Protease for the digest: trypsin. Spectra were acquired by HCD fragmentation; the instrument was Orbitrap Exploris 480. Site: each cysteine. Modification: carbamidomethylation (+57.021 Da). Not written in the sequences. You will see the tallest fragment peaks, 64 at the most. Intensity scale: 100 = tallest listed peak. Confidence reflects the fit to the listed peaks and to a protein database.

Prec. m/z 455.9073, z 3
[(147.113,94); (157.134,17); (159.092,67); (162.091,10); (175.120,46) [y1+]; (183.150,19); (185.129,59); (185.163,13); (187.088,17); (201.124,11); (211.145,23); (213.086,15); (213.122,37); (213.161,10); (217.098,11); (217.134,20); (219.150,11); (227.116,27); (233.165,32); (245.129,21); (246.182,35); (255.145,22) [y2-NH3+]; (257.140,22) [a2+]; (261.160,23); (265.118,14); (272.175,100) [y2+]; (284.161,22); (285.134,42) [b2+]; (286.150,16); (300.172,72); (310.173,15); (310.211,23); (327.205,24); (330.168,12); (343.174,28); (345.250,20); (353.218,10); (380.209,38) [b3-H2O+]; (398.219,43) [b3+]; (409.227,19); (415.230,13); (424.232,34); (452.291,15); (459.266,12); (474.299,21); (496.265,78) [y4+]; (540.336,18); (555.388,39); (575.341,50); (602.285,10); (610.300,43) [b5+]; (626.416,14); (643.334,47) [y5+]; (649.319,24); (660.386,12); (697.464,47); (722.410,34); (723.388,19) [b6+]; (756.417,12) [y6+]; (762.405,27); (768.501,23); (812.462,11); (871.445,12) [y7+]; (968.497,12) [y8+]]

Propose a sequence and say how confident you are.
- HFLPDLFSHPR (0.99)